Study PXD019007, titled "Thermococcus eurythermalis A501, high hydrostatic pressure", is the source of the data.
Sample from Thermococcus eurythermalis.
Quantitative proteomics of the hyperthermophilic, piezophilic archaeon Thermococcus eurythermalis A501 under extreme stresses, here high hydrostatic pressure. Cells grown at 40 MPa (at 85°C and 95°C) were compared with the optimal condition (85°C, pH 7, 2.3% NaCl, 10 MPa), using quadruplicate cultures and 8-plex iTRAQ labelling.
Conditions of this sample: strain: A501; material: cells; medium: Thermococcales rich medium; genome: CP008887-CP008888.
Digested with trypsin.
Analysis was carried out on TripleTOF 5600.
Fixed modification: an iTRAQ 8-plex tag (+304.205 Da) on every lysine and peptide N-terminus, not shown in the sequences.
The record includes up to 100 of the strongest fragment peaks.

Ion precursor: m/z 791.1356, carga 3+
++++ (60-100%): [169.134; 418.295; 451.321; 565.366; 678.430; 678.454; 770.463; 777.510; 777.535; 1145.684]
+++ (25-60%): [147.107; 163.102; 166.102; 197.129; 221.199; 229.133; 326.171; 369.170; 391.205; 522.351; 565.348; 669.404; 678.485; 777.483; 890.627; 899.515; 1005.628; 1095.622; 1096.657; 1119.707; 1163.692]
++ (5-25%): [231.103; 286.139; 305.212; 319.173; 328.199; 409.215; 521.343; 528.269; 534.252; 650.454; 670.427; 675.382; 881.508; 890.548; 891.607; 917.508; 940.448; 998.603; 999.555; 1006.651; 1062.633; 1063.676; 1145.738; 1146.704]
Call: IFIVIDGTLPVETFAK [0.99]
Precursor mass error: -7.3 ppm | Explained intensity: 52% | Bonds covered: 12 of 15 | Protein's organism: Thermococcus eurythermalis | Precursor neutral mass: 2370.385 Da | Residues the ladder does not order: I5-D6, P10-V11, T13-F14
Assigned peaks:
ion	m/z
b2	565.366
b1	418.295
b4	777.510
b3	678.454
y4	770.463
y1	451.321
b8-H2O	1145.684
internal PV-CO	169.134
y2	522.351
b8	1163.692
y7	1095.622
internal PVE	326.171
y5	899.515
b6	1005.628
internal PV	197.129
internal IDG	286.139
tag ion	305.212
y5-H2O	881.508
a3	650.454
y10-NH3(2+)	675.382
b7	1062.633